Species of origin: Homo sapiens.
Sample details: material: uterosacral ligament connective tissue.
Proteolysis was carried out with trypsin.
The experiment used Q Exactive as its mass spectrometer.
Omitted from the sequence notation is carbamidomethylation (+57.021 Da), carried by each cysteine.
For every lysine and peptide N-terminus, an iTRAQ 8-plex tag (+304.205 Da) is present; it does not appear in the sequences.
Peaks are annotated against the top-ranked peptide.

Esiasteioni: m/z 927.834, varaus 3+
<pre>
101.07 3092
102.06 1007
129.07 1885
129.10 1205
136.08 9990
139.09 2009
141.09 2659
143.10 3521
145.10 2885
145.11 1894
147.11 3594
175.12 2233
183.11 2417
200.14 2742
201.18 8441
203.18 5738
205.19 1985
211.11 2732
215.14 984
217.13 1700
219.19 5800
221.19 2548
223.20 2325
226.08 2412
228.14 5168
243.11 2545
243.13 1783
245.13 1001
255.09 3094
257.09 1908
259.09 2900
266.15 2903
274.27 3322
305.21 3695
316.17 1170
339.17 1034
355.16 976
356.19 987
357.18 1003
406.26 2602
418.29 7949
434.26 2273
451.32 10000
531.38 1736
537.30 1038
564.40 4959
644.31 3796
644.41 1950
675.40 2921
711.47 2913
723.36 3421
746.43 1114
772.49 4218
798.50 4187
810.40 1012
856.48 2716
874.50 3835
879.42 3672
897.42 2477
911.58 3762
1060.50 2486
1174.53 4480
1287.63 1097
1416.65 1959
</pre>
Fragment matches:
451.32 y1
564.40 y2
711.47 y3
798.50 y4
911.58 y5
406.26 b1
537.30 b2
723.36 b4
810.40 b5
897.42 b6
1060.50 b7
1174.53 b8
1287.63 b9
1416.65 b10
879.42 b6-H2O
339.17 int(NLE-H2O)
356.19 int(QNI)
357.18 int(NLE)
101.07 imm Q
102.06 imm E
136.08 imm Y
305.21 tag ion
Match: TMADSSYNLEVQNILSFLK
Probability: 99%
Molecular formula: C110[13C]14H201N29[15N]2O38S | Intensity explained: 37% | Backbone bonds with an ion: 14 of 18